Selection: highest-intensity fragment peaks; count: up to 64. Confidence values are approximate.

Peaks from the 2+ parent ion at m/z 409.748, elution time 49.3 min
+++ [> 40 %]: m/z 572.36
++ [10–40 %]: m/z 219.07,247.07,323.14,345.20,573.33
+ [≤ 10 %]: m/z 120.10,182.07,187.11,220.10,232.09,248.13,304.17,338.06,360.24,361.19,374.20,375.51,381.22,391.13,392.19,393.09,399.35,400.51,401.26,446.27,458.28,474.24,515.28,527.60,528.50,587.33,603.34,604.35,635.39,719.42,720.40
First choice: VFNLIGR
How sure: 99%
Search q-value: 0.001
Identified fragments: imm(F) = 120.10; a(2) = 219.07; y(2) = 232.09; b(2) = 247.07; y(3) = 345.20; y(6)++ = 360.24; a(4) = 446.27; y(4) = 458.28; b(4) = 474.24; y(5) = 572.36; y(5) iso1 = 573.33; b(5) = 587.33; y(6) = 719.42; y(6) iso1 = 720.40

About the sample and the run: Digestion protease: trypsin. Instrument: LTQ Orbitrap Velos, CID. MS2 resolution: low (0.5 m/z tolerance).